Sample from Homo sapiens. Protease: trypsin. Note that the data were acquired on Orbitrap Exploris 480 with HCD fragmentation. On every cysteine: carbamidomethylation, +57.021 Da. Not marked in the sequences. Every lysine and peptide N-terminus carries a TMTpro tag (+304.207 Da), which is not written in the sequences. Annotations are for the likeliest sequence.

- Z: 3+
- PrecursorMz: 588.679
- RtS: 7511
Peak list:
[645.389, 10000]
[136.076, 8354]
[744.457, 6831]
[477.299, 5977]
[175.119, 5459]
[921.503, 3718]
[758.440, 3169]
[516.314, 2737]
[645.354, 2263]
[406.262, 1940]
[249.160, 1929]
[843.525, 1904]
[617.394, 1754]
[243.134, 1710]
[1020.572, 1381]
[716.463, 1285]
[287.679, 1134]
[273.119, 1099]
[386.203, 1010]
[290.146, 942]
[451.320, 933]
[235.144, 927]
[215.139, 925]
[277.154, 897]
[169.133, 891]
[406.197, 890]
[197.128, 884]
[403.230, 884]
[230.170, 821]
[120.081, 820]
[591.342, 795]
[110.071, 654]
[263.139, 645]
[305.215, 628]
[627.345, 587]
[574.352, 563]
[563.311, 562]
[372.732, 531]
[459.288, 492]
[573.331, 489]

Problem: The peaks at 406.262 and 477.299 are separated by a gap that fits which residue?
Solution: Peak-to-peak difference 71.037; matches alanine (A), residue mass 71.037.

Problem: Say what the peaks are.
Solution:
- 175.119: y1+ +R
- 290.146: y2+ +D
- 403.230: y3+ +L
- 516.314: y4+ +I
- 645.354: y5+ +E
- 758.440: y6+ +I
- 921.503: y7+ +Y
- 1020.572: y8+ +V
- 406.262: b1+ +T
- 477.299: b2+ +A
- 574.352: b3+ +P
- 645.389: b4+ +A
- 744.457: b5+ +V
- 843.525: b6+ +V
- 273.119: y2-NH3+
- 386.203: y3-NH3+
- 627.345: y5-H2O+
- 459.288: b2-H2O+
- 617.394: a4+
- 716.463: a5+
- 215.139: internal IE-CO
- 235.144: internal VY-CO
- 243.134: internal IE
- 249.160: internal YI-CO
- 263.139: internal VY
- 277.154: internal YI
- 406.197: internal YIE
- 136.076: immonium Y
- 305.215: cleaved tag

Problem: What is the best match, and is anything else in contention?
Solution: TAPAVVYIEILDR (firm)

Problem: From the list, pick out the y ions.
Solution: y1, y2, y3, y4, y5, y6, y7 and y8.

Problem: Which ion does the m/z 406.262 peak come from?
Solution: That's b1+ at m/z 406.262, in other words the first residue (T), charge 1+.

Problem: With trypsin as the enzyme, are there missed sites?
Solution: Zero missed sites.

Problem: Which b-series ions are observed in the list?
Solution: b1, b2, b3, b4, b5 and b6.